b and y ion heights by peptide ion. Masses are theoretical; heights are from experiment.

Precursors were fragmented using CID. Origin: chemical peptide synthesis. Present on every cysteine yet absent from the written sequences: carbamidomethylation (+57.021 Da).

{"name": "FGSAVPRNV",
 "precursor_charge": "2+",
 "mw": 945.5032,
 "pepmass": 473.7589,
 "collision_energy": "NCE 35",
 "msms": [[205.097,3.8,"b2"],[232.129,0.1,"y2"],[243.145,0.8,"y4²⁺"],[292.129,4.4,"b3"],[328.198,0.2,"y6²⁺"],[358.198,0.1,"b7²⁺"],[363.166,18.9,"b4"],[371.714,2.5,"y7²⁺"],[388.230,1.1,"y3"],[400.225,0.7,"y8²⁺"],[415.219,5.7,"b8²⁺"],[462.235,44.8,"b5"],[485.283,100.0,"y4"],[559.287,0.6,"b6"],[584.352,14.5,"y5"],[655.389,6.3,"y6"],[715.389,0.5,"b7"],[742.421,6.3,"y7"],[799.442,2.4,"y8"],[829.432,0.5,"b8"]]}

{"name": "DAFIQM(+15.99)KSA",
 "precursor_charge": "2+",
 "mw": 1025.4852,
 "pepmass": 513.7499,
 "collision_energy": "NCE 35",
 "msms": [[177.087,3.4,"y2"],[187.071,5.0,"b2"],[290.642,0.3,"y5²⁺"],[305.182,4.3,"y3"],[334.140,30.2,"b3"],[347.184,1.3,"y6²⁺"],[420.718,36.2,"y7²⁺"],[425.710,14.4,"b7²⁺"],[447.224,30.0,"b4"],[452.217,14.2,"y4"],[456.236,21.2,"y8²⁺"],[469.226,100.0,"b8²⁺"],[575.282,4.6,"b5"],[580.276,35.2,"y5"],[693.360,29.6,"y6"],[722.318,6.4,"b6"],[840.428,12.8,"y7"],[850.413,11.4,"b7"],[911.466,0.1,"y8"],[937.445,2.6,"b8"]]}

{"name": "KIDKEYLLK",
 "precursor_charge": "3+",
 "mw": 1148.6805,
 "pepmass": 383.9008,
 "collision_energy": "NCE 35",
 "msms": [[121.597,0.1,"b2²⁺"],[147.113,10.2,"y1"],[179.110,0.1,"b3²⁺"],[187.144,0.8,"y3²⁺"],[242.186,2.5,"b2"],[243.158,1.0,"b4²⁺"],[260.197,11.0,"y2"],[268.676,2.2,"y4²⁺"],[307.679,3.1,"b5²⁺"],[357.213,6.2,"b3"],[389.211,5.4,"b6²⁺"],[397.245,11.2,"y6²⁺"],[445.753,6.2,"b7²⁺"],[454.758,28.6,"y7²⁺"],[485.308,7.8,"b4"],[511.300,100.0,"y8²⁺"],[536.344,18.6,"y4"],[614.351,0.6,"b5"],[665.387,5.0,"y5"],[777.414,0.4,"b6"],[793.482,1.5,"y6"],[890.498,0.7,"b7"],[908.509,0.7,"y7"]]}

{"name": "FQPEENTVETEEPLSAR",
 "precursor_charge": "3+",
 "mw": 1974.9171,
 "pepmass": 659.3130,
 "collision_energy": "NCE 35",
 "msms": [[223.640,0.7,"y4²⁺"],[246.156,5.2,"y2"],[272.166,36.3,"y5²⁺"],[276.134,58.6,"b2"],[333.188,13.5,"y3"],[336.687,3.9,"y6²⁺"],[373.187,19.6,"b3"],[401.209,3.3,"y7²⁺"],[446.272,8.2,"y4"],[451.733,31.0,"y8²⁺"],[502.230,4.4,"b4"],[516.254,14.1,"y9²⁺"],[543.325,100.0,"y5"],[565.788,4.8,"y10²⁺"],[616.312,7.0,"y11²⁺"],[631.272,20.2,"b5"],[672.367,50.5,"y6"],[673.333,19.0,"y12²⁺"],[745.315,5.6,"b6"],[801.410,17.7,"y7"],[802.376,9.1,"y14²⁺"],[850.902,29.4,"y15²⁺"],[902.458,21.9,"y8"],[945.431,14.3,"b8"],[1031.500,28.8,"y9"],[1074.474,1.0,"b9"],[1130.569,0.4,"y10"],[1175.521,0.4,"b10"],[1433.607,0.7,"b12"]]}

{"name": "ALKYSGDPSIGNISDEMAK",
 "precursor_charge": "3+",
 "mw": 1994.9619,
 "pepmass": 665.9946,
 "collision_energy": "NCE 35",
 "msms": [[218.150,2.5,"y2"],[282.163,2.1,"b5²⁺"],[297.134,1.2,"y5²⁺"],[313.223,3.7,"b3"],[349.190,3.0,"y3"],[368.187,2.0,"b7²⁺"],[397.192,4.3,"y7²⁺"],[416.714,4.4,"b8²⁺"],[454.213,6.6,"y8²⁺"],[460.230,23.1,"b9²⁺"],[476.287,5.4,"b4"],[478.233,4.3,"y4"],[482.724,3.7,"y9²⁺"],[516.772,21.0,"b10²⁺"],[539.266,24.6,"y10²⁺"],[545.282,25.6,"b11²⁺"],[563.319,7.1,"b5"],[582.782,7.6,"y11²⁺"],[593.260,26.7,"y5"],[602.304,31.6,"b12²⁺"],[620.340,5.7,"b6"],[631.308,29.4,"y12²⁺"],[658.846,45.5,"b13²⁺"],[680.292,100.0,"y6"],[688.822,1.9,"y13²⁺"],[702.362,13.0,"b14²⁺"],[717.332,9.4,"y14²⁺"],[735.367,27.1,"b7"],[759.875,4.4,"b15²⁺"],[760.849,5.8,"y15²⁺"],[793.376,15.1,"y7"],[832.420,2.0,"b8"],[842.380,9.4,"y16²⁺"],[889.917,7.7,"b17²⁺"],[906.428,12.0,"y17²⁺"],[907.419,22.1,"y8"],[919.452,19.7,"b9"],[925.435,10.5,"b18²⁺"],[962.970,2.0,"y18²⁺"],[964.440,73.2,"y9"],[1032.536,10.1,"b10"],[1077.525,6.5,"y10"],[1089.557,4.1,"b11"],[1164.557,1.5,"y11"],[1203.600,2.1,"b12"],[1520.690,0.3,"y15"]]}

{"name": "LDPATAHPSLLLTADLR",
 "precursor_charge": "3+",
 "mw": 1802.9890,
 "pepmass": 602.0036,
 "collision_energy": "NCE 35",
 "msms": [[175.119,1.6,"y1"],[202.119,1.3,"y3²⁺"],[229.118,11.9,"b2"],[237.637,0.5,"y4²⁺"],[288.161,4.1,"y5²⁺"],[288.203,4.1,"y2"],[326.171,2.2,"b3"],[344.703,2.4,"y6²⁺"],[397.208,2.0,"b4"],[401.245,1.8,"y7²⁺"],[402.206,2.1,"b8²⁺"],[403.230,4.9,"y3"],[445.722,5.8,"b9²⁺"],[474.267,10.5,"y4"],[498.256,3.5,"b5"],[501.303,12.2,"y9²⁺"],[502.264,8.9,"b10²⁺"],[549.830,7.4,"y10²⁺"],[569.293,8.9,"b6"],[575.315,30.4,"y5"],[615.348,7.0,"b12²⁺"],[618.359,2.7,"y11²⁺"],[665.872,4.3,"b13²⁺"],[688.399,6.2,"y6"],[701.390,3.3,"b14²⁺"],[704.401,7.9,"y13²⁺"],[706.352,4.1,"b7"],[758.904,3.8,"b15²⁺"],[788.446,100.0,"y15²⁺"],[801.483,2.9,"y7"],[803.405,7.0,"b8"],[815.446,5.1,"b16²⁺"],[845.960,8.2,"y16²⁺"],[890.437,2.1,"b9"],[914.567,0.9,"y8"],[1001.599,1.9,"y9"],[1003.521,4.0,"b10"],[1098.652,0.6,"y10"],[1116.605,1.5,"b11"],[1229.689,0.5,"b12"],[1235.711,0.3,"y11"],[1306.748,0.1,"y12"],[1407.795,0.1,"y13"]]}

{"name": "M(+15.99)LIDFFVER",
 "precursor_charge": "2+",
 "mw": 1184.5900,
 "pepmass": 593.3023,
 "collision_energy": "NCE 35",
 "msms": [[175.119,2.4,"y1"],[261.127,23.6,"b2"],[275.653,0.3,"y4²⁺"],[304.162,9.7,"y2"],[349.187,0.7,"y5²⁺"],[374.211,49.1,"b3"],[403.230,13.9,"y3"],[463.243,4.1,"y7²⁺"],[489.238,36.8,"b4"],[519.785,3.4,"y8²⁺"],[550.298,40.4,"y4"],[636.306,11.8,"b5"],[697.367,55.6,"y5"],[783.375,9.7,"b6"],[812.394,100.0,"y6"],[882.443,6.4,"b7"],[925.478,61.6,"y7"],[1011.486,5.0,"b8"],[1038.562,3.3,"y8"]]}

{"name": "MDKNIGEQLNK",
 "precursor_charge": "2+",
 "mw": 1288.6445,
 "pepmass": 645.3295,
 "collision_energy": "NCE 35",
 "msms": [[247.075,1.7,"b2"],[261.156,8.7,"y2"],[316.174,0.2,"y5²⁺"],[330.163,0.1,"b6²⁺"],[374.240,8.2,"y3"],[375.170,9.8,"b3"],[394.684,0.2,"b7²⁺"],[401.227,0.2,"y7²⁺"],[458.248,0.3,"y8²⁺"],[489.213,23.8,"b4"],[502.298,17.2,"y4"],[515.255,2.0,"b9²⁺"],[522.296,93.7,"y9²⁺"],[572.277,1.3,"b10²⁺"],[579.809,22.6,"y10²⁺"],[602.297,43.0,"b5"],[631.341,9.5,"y5"],[659.318,2.7,"b6"],[688.362,100.0,"y6"],[788.361,14.2,"b7"],[801.446,40.3,"y7"],[915.489,67.9,"y8"],[916.419,37.0,"b8"],[1029.503,12.7,"b9"],[1043.584,5.1,"y9"],[1143.546,11.3,"b10"],[1158.611,3.7,"y10"]]}

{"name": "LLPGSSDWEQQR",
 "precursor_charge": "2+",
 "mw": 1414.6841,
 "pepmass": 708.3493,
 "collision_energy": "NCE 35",
 "msms": [[227.175,0.4,"b2"],[303.178,0.2,"y2"],[324.228,0.1,"b3"],[381.250,0.1,"b4"],[431.196,0.5,"y6²⁺"],[431.236,0.5,"y3"],[468.282,0.3,"b5"],[518.228,0.1,"y8²⁺"],[546.739,0.1,"y9²⁺"],[555.314,0.2,"b6"],[560.279,0.6,"y4"],[595.265,100.0,"y10²⁺"],[651.807,0.9,"y11²⁺"],[670.341,0.4,"b7"],[746.358,1.2,"y5"],[856.420,0.5,"b8"],[861.385,0.5,"y6"],[948.417,0.8,"y7"],[985.463,0.5,"b9"],[1035.449,0.4,"y8"],[1092.470,0.4,"y9"],[1113.521,0.2,"b10"],[1189.523,3.2,"y10"],[1241.580,0.3,"b11"],[1302.607,0.1,"y11"]]}

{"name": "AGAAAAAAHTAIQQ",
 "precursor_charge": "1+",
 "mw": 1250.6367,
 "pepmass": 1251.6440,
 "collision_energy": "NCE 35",
 "msms": [[388.219,0.1,"y3"],[413.214,1.2,"b6"],[459.256,0.5,"y4"],[484.251,2.4,"b7"],[555.289,3.8,"b8"],[560.304,0.7,"y5"],[692.347,22.1,"b9"],[697.363,16.5,"y6"],[768.400,7.6,"y7"],[793.395,28.0,"b10"],[839.437,6.1,"y8"],[864.432,39.3,"b11"],[910.474,7.3,"y9"],[977.516,100.0,"b12"],[981.511,4.6,"y10"],[1052.548,4.3,"y11"],[1105.575,85.5,"b13"],[1123.585,7.2,"y12"],[1180.607,0.5,"y13"]]}

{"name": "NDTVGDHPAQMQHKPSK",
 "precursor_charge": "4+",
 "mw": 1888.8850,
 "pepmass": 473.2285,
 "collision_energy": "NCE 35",
 "msms": [[147.113,0.3,"y1"],[166.102,0.1,"y3²⁺"],[230.077,14.0,"b2"],[230.150,14.0,"y4²⁺"],[234.145,0.1,"y2"],[242.142,0.1,"y6³⁺"],[285.822,0.6,"y7³⁺"],[298.679,0.5,"y5²⁺"],[328.508,0.1,"y8³⁺"],[331.125,3.0,"b3"],[331.198,3.0,"y3"],[352.187,0.7,"y9³⁺"],[362.709,0.1,"y6²⁺"],[384.538,9.6,"y10³⁺"],[430.193,4.3,"b4"],[430.224,4.3,"y11³⁺"],[454.199,5.4,"b9²⁺"],[459.293,0.4,"y4"],[468.566,0.6,"y12³⁺"],[477.874,0.1,"b13³⁺"],[492.258,0.6,"y8²⁺"],[518.228,0.1,"b10²⁺"],[520.572,39.1,"b14³⁺"],[520.596,39.1,"y14³⁺"],[552.923,0.1,"b15³⁺"],[554.279,100.0,"y15³⁺"],[576.303,5.3,"y10²⁺"],[581.934,3.9,"b16³⁺"],[583.748,2.0,"b11²⁺"],[592.621,15.3,"y16³⁺"],[596.352,26.3,"y5"],[602.242,0.5,"b6"],[644.833,0.6,"y11²⁺"],[702.346,0.1,"y12²⁺"],[716.307,0.4,"b13²⁺"],[724.410,0.1,"y6"],[730.857,5.8,"y13²⁺"],[739.301,0.5,"b7"],[872.397,0.1,"b16²⁺"],[1054.546,0.1,"y9"]]}

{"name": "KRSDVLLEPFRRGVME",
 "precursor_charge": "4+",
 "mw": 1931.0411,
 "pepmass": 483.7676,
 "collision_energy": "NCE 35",
 "msms": [[143.105,0.1,"b2²⁺"],[148.060,1.7,"y1"],[163.092,0.1,"b4³⁺"],[196.115,0.1,"b5³⁺"],[244.135,4.7,"b4²⁺"],[271.504,1.0,"b7³⁺"],[285.203,4.8,"b2"],[293.669,2.5,"b5²⁺"],[296.150,0.9,"y5²⁺"],[314.519,0.3,"b8³⁺"],[331.176,0.6,"y8³⁺"],[346.870,0.3,"b9³⁺"],[350.211,4.8,"b6²⁺"],[372.235,0.8,"b3"],[374.190,0.6,"y9³⁺"],[374.200,0.6,"y6²⁺"],[378.169,0.7,"y3"],[406.753,2.5,"b7²⁺"],[411.885,3.1,"y10³⁺"],[435.191,2.1,"y4"],[447.926,2.9,"b11³⁺"],[449.580,8.8,"y11³⁺"],[471.274,8.6,"b8²⁺"],[487.262,2.1,"b4"],[496.261,40.1,"y8²⁺"],[549.956,1.5,"y14³⁺"],[551.990,4.1,"b14³⁺"],[560.782,29.8,"y9²⁺"],[586.331,4.1,"b5"],[591.292,2.1,"y5"],[593.335,1.2,"b10²⁺"],[595.670,6.7,"b15³⁺"],[617.324,100.0,"y10²⁺"],[671.385,2.0,"b11²⁺"],[673.866,33.5,"y11²⁺"],[699.415,2.1,"b6"],[723.400,17.6,"y12²⁺"],[747.393,0.2,"y6"],[749.436,0.2,"b12²⁺"],[780.914,0.2,"y13²⁺"],[812.499,0.5,"b7"],[824.430,0.3,"y14²⁺"],[827.481,0.3,"b14²⁺"],[894.461,0.1,"y7"],[902.480,0.1,"y15²⁺"],[941.541,0.1,"b8"],[991.514,0.1,"y8"],[1120.557,0.1,"y9"]]}